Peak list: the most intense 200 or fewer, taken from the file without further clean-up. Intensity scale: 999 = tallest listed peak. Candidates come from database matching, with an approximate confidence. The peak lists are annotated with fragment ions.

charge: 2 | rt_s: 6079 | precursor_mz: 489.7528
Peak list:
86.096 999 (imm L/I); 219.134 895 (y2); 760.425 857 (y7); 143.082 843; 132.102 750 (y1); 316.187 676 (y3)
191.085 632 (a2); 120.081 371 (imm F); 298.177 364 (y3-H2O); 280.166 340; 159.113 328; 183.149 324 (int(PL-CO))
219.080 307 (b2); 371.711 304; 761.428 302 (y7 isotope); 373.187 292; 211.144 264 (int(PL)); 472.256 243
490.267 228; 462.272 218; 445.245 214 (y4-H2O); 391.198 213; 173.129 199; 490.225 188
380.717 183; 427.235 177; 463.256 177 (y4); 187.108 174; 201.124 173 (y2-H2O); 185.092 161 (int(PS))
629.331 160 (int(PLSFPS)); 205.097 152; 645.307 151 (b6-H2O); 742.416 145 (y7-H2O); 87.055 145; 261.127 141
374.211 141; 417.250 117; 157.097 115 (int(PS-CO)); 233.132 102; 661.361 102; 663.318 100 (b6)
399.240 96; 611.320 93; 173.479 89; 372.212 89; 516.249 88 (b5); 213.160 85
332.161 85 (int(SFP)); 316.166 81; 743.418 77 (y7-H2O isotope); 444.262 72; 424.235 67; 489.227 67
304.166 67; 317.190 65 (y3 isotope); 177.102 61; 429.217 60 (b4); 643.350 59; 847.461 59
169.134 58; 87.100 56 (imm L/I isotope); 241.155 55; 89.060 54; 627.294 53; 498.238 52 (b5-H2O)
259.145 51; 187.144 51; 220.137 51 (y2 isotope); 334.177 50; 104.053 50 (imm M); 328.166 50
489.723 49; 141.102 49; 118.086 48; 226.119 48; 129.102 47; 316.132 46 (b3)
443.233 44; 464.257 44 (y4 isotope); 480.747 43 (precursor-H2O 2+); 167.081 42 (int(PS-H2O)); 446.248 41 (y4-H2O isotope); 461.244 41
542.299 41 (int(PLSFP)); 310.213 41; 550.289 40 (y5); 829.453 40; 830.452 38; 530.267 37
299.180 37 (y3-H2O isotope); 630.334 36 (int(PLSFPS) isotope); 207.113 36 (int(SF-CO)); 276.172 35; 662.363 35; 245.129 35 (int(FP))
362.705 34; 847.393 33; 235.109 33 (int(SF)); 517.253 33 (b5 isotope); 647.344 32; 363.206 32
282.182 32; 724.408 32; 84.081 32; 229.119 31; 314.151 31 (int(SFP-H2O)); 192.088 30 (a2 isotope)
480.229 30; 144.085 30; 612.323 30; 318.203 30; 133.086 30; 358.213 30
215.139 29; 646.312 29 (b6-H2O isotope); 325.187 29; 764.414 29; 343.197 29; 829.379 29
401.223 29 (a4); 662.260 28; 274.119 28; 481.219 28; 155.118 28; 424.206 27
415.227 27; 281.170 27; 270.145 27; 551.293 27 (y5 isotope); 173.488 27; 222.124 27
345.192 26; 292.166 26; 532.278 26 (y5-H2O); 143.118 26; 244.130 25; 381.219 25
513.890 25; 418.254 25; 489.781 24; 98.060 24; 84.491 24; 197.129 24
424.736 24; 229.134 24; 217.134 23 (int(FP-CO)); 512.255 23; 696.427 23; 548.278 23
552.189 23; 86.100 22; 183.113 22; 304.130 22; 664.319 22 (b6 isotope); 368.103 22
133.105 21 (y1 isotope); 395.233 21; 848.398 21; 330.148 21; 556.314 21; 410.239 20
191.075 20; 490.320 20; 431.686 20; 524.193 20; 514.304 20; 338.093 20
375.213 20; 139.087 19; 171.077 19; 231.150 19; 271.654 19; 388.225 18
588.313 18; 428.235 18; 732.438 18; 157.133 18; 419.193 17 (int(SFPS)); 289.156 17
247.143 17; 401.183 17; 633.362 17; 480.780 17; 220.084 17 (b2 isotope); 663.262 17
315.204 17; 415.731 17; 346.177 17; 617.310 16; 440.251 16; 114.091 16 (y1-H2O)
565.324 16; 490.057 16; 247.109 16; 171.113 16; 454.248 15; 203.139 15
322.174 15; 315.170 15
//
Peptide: SMPLSFPSL (high, 99%)
Mods: none
Formula: C45H71N9O13S
Error: +1.9 ppm
Explained intensity: 52%
Bond coverage: 7 of 8
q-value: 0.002
Species: Homo sapiens
Measured neutral mass: 977.491 Da

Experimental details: Taxon: Homo sapiens. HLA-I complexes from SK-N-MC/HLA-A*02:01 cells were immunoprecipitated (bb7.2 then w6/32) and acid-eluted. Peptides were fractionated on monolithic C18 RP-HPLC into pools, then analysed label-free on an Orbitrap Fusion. Sample details: run type: fraction series; strain: SK-N-MC expressing HLA-A*02:01; material: cells; health: Ewing sarcoma; treatment: interferon gamma; dose: 100 IU/mL; time: 24 h; extract: HLA class I peptides (bb7.2 immunoprecipitation); fraction: 3. Prep note: protease digestion skipped. Run on Orbitrap Fusion, fragmented with HCD.